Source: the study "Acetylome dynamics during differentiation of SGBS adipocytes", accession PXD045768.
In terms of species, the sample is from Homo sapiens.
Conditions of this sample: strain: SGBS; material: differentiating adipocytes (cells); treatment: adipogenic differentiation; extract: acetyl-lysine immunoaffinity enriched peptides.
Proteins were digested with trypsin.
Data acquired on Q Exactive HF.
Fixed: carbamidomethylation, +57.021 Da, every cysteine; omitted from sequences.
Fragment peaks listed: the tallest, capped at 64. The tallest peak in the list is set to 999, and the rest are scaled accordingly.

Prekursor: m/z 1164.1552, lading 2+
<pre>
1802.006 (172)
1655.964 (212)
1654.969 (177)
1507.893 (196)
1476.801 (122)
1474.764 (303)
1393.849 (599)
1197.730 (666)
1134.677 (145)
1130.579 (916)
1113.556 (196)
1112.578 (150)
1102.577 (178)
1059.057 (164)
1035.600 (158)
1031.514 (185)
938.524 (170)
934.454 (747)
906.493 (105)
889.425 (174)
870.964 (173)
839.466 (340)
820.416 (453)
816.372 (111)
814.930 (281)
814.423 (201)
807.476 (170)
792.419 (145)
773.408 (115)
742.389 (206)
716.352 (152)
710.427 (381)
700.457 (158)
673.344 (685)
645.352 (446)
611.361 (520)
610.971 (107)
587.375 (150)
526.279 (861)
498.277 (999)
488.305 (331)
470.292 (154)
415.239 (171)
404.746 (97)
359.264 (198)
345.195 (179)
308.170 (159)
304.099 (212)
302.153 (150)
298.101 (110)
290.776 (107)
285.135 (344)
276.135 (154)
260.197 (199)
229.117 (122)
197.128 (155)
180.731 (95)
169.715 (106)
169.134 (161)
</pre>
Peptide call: FAGLHFFNPVPVMK[+42.0106]LVEVIK, 0.99
Chemical formula: C114H175N25O25S
Theoretical neutral mass: 2326.2912 Da
Intensity explained: 78%
Bond coverage: 12 of 19
Protein: Hydroxyacyl-coenzyme A dehydrogenase, mitochondrial (HADH, Q16836)
Ions assigned: PV-CO internal (169.134); PV internal (197.128); VE internal (229.117); y2 (260.197); b3 (276.135); HF internal (285.135); MK[+42.0106] internal (302.153); GLH internal (308.170); y3 (359.264); MK[+42.0106]L internal (415.239); y4-H2O (470.292); y4 (488.305); PVMK[+42.0106] internal (498.277); b5 (526.279); y5 (587.375); PVMK[+42.0106]L internal (611.361); a6 (645.352); b6 (673.344); y6 (700.457); PVMK[+42.0106]LV internal (710.427); a7 (792.419); b14++ (814.423); b14++ M+1 (814.930); b7 (820.416); b15++ (870.964); b8 (934.454); b9 (1031.514); a10 (1102.577); b10-H2O (1112.578); b10-NH3 (1113.556); b10 (1130.579); y10 (1197.730); y12 (1393.849); y13 (1507.893); y14 (1654.969); y14 M+1 (1655.964); y15 (1802.006)